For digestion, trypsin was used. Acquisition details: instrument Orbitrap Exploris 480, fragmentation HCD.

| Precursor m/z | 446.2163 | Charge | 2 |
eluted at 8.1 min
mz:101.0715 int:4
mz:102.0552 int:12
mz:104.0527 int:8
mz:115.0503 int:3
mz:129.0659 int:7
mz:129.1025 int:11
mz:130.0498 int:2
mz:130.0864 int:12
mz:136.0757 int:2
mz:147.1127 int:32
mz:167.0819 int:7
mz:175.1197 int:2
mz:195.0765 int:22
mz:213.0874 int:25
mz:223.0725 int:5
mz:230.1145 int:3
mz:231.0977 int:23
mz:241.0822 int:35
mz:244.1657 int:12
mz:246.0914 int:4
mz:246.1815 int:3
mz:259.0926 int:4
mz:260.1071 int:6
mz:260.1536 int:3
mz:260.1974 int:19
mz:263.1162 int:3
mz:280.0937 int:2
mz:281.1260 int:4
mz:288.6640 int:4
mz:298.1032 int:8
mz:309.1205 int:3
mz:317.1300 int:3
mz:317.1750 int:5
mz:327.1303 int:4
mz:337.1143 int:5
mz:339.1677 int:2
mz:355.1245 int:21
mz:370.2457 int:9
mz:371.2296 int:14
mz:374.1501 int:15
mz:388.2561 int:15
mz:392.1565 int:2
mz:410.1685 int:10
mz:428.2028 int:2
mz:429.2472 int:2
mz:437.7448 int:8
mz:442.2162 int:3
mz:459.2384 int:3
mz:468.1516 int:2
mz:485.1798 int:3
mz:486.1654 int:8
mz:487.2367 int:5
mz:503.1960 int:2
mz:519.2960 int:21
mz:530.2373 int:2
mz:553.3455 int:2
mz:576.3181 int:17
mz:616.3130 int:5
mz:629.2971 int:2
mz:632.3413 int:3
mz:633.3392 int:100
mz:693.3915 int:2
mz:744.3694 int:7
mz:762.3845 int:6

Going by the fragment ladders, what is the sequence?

The neutral mass is 890.418 Da for the 2+ precursor at m/z 446.2163.

y ladder, starting at 19.018 for water plus a proton, read from the C-terminus:
y1 147.1127: +128.0949 = K
y2 260.1974: +113.0847 = L/I
y3 388.2561: +128.0587 = Q
y4 519.2960: +131.0399 = M
y5 576.3181: +57.0221 = G
y6 633.3392: +57.0211 = G
y7 762.3845: +129.0453 = E
Beyond the last y ion, up to the whole peptide (MH+): 129.04 = E

The peptide in the match is EEGGMQIK, at 890.417 Da by calculation. The mass differences alone cannot distinguish L from I.

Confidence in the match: 99%
Explained peaks:
mz,ion
633.3392,y6
241.0822,b2-H2O
147.1127,y1
231.0977,a2
519.2960,y4
355.1245,b4-H2O
260.1974,y2
576.3181,y5
388.2561,y3
374.1501,internal-GGMQ
371.2296,y3-NH3
130.0864,y1-NH3
102.0552,a1
129.1025,y1-H2O
370.2457,y3-H2O
298.1032,b3-H2O
486.1654,b5-H2O
104.0527,immonium M
744.3694,y7-H2O
762.3845,y7
260.1071,internal-MQ
616.3130,y6-NH3
317.1750,y6^2+
288.6640,y5^2+
259.0926,b2
101.0715,immonium Q
246.0914,internal-GGM
260.1536,y4^2+
317.1300,internal-GMQ
115.0503,internal-GG